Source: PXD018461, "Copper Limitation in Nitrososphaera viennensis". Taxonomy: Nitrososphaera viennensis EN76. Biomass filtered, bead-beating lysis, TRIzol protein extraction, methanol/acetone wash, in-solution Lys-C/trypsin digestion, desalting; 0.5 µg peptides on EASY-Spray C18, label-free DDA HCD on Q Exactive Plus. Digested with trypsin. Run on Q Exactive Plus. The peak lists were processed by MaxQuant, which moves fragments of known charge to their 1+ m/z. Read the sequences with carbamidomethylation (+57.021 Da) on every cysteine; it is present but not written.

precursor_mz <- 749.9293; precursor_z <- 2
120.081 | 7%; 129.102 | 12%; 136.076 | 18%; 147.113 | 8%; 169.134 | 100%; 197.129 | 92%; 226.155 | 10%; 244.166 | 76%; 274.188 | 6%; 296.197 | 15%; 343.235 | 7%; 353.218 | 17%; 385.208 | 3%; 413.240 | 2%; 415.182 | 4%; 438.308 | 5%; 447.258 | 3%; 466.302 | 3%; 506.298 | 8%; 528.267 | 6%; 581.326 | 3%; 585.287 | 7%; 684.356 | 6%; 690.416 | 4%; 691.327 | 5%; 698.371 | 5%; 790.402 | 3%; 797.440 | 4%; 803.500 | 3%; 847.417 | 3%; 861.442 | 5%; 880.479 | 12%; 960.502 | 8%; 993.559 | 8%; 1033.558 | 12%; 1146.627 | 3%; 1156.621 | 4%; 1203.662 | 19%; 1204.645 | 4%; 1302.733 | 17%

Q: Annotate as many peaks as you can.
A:
y1	147.11
y2	244.17
y3	343.24
y4	506.30
y6	690.42
y7	803.50
y9	1033.56
y10	1146.63
y11	1203.66
y12	1302.73
b2	197.13
b3	296.20
b4	353.22
b5	466.30
b6	581.33
b9	880.48
b10	993.56
b11	1156.62
y1-H2O	129.10
y2-H2O	226.16
a2	169.13
a5	438.31
int(VGID)	385.21
int(DLAI)	413.24
int(DDLA)	415.18
int(AIYV)	447.26
immonium Y	136.08

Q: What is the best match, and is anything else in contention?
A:
1. PVVGIDDLAIYVPK (almost certain)

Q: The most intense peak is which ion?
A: The peak at m/z 169.134 is the ion a2, which here means the first 2 residues (PV), charge 1+, minus CO.

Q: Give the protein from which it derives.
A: Putative hydroxymethylglutaryl-CoA synthase (hcs, A0A060HLX3), residues 6 to 19.

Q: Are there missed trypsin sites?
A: The peptide contains none.

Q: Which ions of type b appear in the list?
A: b2, b3, b4, b5, b6, b9, b10 and b11.